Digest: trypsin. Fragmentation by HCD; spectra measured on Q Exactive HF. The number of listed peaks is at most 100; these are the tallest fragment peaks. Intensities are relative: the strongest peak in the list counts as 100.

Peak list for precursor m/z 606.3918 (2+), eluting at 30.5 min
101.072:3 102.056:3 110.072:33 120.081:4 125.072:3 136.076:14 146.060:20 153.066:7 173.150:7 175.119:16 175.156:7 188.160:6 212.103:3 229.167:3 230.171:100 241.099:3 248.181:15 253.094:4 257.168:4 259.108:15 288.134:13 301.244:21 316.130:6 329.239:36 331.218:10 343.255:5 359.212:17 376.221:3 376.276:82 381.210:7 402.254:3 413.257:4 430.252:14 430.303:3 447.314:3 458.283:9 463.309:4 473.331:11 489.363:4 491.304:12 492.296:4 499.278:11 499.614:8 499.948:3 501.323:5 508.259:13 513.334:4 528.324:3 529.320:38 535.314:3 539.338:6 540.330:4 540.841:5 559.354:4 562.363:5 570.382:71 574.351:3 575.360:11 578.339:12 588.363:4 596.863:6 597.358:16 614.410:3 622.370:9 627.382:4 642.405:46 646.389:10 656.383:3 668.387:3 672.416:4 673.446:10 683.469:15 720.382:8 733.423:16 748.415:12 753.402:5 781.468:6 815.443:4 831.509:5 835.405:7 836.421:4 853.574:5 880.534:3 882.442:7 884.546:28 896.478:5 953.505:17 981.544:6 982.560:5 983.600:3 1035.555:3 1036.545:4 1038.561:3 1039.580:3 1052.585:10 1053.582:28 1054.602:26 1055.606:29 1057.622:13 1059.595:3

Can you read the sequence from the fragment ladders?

Precursor m/z = 606.3918, charge = 2+, neutral mass = 1210.769 Da.

y ladder (C-terminus first), start = water + proton (19.018):
y1 376.276: +357.258 = K(+229.16)
y2 473.331: +97.055 = P
y3 570.382: +97.051 = P
y4 683.469: +113.087 = L/I
y6 853.574: +170.105 = tentatively A + V, or G + L/I, order unknown
MH+ minus the last y ion: 358.20 = E with the terminal +229.16

From the N-terminus, the b series, with one proton (1.007) as its origin:
b1 359.212: +358.205 = E with the terminal +229.16
b2 430.252: +71.040 = A
b3 529.320: +99.068 = V
b4 642.405: +113.085 = L/I
Step from the final b ion to the whole peptide (MH+ - H2O): 551.36 = an open gap

With a calculated mass of 1210.769 Da, [+229.1629]-EAVLPPK[+229.1629] is the matched peptide. Telling L from I takes more than these masses.

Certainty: high, 98%
Ions assigned: 102.056 is immonium E | 230.171 is tag ion | 331.218 is a1+ | 359.212 is b1+ | 376.276 is y1+ | 402.254 is a2+ | 430.252 is b2+ | 473.331 is y2+ | 501.323 is a3+ | 529.320 is b3+ | 570.382 is y3+ | 614.410 is a4+ | 642.405 is b4+ | 683.469 is y4+ | 853.574 is y6+